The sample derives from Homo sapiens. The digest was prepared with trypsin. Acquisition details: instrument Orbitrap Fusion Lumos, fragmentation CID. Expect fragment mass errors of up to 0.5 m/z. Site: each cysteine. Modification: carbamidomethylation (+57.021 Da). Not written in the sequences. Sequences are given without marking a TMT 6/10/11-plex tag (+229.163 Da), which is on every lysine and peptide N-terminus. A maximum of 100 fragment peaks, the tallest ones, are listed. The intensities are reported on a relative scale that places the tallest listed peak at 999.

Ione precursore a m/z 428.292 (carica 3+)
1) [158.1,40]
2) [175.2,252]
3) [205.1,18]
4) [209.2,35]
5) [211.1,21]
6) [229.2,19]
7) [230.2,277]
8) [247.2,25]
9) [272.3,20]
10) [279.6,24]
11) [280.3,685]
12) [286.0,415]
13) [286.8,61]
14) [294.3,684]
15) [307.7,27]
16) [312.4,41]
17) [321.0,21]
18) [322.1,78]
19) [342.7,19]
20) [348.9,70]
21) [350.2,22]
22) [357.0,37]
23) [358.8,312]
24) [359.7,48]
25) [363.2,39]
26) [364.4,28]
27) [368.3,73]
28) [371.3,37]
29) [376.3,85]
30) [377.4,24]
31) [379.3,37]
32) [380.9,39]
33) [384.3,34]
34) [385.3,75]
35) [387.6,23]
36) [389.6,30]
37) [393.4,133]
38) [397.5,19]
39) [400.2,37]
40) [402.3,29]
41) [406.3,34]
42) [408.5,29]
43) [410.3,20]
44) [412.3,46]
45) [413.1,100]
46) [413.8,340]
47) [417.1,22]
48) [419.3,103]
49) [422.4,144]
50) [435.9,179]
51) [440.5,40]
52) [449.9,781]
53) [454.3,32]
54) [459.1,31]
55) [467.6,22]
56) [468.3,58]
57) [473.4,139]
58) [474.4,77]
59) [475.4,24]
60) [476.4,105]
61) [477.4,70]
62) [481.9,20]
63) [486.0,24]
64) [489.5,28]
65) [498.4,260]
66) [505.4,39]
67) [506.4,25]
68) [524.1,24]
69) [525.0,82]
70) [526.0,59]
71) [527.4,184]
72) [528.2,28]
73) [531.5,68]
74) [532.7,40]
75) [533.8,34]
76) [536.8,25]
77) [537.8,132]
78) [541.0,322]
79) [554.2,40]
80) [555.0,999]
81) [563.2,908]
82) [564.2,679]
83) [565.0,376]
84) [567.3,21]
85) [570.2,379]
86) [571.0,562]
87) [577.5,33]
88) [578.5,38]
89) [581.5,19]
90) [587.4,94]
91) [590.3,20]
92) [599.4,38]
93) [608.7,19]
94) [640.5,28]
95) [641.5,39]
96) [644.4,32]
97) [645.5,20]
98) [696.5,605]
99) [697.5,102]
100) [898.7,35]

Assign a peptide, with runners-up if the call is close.
KPTLPLR
Assignment confidence: probable
Also possible: none found

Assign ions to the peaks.
175.2 -> y1, 294.3 -> b1^2, 385.3 -> y3, 393.4 -> b3^2, 422.4 -> p-H2O^3, 449.9 -> b4^2, 498.4 -> y4 or b5^2, 555.0 -> b6^2, 587.4 -> b1, 599.4 -> y5, 696.5 -> y6, 697.5 -> y6 13C, 898.7 -> b4

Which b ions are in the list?
b1, b3, b4 and b6.

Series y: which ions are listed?
y1, y3, y5 and y6.

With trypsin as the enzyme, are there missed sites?
No, none.

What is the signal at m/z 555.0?
m/z 555.0 is identified as b6^2, representing the first 6 residues (KPTLPL), charge 2+.